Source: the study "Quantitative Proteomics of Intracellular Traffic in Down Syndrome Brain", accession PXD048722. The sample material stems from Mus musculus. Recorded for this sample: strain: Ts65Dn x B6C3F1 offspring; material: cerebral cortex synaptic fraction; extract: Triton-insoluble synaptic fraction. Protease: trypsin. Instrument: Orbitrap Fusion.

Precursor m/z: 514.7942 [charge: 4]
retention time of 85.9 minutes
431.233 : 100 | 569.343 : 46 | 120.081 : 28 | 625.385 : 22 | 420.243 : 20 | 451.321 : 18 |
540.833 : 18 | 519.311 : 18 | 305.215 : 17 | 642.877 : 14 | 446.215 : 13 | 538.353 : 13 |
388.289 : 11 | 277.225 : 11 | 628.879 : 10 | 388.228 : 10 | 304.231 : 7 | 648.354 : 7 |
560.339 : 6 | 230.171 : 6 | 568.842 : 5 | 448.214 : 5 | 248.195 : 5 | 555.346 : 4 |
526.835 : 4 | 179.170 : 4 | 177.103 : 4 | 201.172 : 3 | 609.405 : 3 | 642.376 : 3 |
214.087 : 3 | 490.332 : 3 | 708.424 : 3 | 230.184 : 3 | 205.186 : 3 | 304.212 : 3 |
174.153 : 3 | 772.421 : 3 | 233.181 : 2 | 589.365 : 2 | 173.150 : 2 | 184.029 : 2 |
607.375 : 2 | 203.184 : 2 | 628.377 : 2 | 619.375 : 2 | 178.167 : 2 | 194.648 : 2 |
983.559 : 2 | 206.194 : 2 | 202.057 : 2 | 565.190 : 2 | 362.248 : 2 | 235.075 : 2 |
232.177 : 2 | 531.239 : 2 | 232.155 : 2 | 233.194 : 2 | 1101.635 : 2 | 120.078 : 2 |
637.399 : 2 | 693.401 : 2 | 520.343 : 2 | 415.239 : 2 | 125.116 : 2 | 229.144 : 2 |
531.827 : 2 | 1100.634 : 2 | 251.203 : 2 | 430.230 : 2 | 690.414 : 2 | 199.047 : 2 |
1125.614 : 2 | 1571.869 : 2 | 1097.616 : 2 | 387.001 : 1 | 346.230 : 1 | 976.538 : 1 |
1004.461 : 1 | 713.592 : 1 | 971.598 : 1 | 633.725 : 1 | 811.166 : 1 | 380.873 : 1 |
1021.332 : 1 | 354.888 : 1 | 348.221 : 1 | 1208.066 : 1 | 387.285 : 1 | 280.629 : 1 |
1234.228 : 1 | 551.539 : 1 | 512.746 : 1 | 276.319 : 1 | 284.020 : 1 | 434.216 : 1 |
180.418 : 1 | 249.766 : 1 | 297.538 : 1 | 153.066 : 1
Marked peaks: 451.321 = y(1) +K[TMTpro]; 538.353 = y(2) +S; 625.385 = y(3) +S; 772.421 = y(4) +M[Oxidation]; 420.243 = b(1) +[TMTpro]-D; 519.311 = b(2) +V; 648.354 = b(3) +E; 540.833 = b(4)++ +K[TMTpro]; 569.343 = b(5)++ +G; 642.877 = b(6)++ +F; 520.343 = y(2)-H2O; 607.375 = y(3)-H2O; 708.424 = y(4)-CH4SO; 531.827 = b(4)-H2O++; 560.339 = b(5)-H2O++; 619.375 = internal EK[TMTpro]G; 637.399 = internal K[TMTpro]GF; 120.081 = immonium F; 305.215 = intact tag
Leading candidate: [TMTpro]-DVEK[TMTpro]GFM[Oxidation]SSK[TMTpro]
Assignment confidence: 99%
Alternative assignments: none found
Chemical formula: C72[13C]21H153N15[15N]6O27S
Intensity explained: 43%
Cleavages seen: 9 of 9
Precursor neutral mass: 2055.148 Da
Residues whose order the peaks leave open: none